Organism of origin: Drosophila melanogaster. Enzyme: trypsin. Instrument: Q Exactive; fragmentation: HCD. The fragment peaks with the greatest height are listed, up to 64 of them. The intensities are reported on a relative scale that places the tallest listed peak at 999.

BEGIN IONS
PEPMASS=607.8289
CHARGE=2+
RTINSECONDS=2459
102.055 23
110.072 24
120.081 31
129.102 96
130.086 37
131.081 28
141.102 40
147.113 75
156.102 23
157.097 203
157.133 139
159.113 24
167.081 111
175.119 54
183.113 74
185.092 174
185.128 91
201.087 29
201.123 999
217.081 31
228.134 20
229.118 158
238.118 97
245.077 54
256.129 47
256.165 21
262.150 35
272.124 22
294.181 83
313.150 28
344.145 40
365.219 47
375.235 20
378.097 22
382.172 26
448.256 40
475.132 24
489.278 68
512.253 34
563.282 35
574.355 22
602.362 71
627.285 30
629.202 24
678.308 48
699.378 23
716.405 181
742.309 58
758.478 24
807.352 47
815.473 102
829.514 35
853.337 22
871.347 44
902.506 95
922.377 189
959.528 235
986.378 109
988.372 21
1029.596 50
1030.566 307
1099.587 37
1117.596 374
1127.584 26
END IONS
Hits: unknown
Observed mass: 1213.643 Da